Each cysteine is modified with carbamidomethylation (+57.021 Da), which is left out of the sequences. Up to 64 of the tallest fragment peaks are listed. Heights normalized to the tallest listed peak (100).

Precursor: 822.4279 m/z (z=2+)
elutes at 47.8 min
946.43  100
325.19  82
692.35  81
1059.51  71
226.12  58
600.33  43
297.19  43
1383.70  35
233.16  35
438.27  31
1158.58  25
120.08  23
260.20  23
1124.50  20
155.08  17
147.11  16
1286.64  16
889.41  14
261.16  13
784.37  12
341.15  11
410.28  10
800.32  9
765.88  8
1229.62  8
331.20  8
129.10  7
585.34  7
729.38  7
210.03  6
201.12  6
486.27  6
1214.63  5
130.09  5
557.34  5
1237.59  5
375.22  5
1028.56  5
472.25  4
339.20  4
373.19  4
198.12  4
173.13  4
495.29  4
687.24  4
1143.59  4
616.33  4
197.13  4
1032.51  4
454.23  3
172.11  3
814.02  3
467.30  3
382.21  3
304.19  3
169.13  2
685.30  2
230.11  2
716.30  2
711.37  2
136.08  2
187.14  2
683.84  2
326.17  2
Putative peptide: IFPGAVIGCEPQDLK
P(correct): 0.99
Mods: only the fixed ones | Elemental formula: C74H118N18O22S | Theoretical neutral mass: 1642.8389 Da | Precursor mass error: +1.4 ppm | Matched intensity: 80% | Bonds covered: 13 of 14 | Protein's organism: Synechocystis sp. | Order not fixed by the main ion series: P11-Q12
Peak annotations: 120.08 (imm(F)), 129.10 (y1-H2O), 130.09 (y1-NH3), 147.11 (y1), 155.08 (int. PG), 198.12 (int. PQ-CO), 226.12 (int. PQ), 233.16 (a2), 260.20 (y2), 261.16 (b2), 325.19 (int. PGAV), 341.15 (int. PQD), 373.19 (int. FPGA), 375.22 (y3), 438.27 (int. PGAVI), 454.23 (int. PQDL), 486.27 (b5), 495.29 (int. PGAVIG), 557.34 (a6), 585.34 (b6), 600.33 (y5), 692.35 (y13++), 711.37 (y6-H2O), 729.38 (y6), 765.88 (y14++), 889.41 (y7), 946.43 (y8), 1059.51 (y9), 1158.58 (y10), 1229.62 (y11), 1286.64 (y12), 1383.70 (y13)

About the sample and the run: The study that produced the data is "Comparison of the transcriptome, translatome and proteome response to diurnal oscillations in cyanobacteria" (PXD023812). The sample originates from Synechocystis sp. PCC 6803 substr. GT-I. The digest was prepared with trypsin. Acquisition: HCD on Q Exactive HF.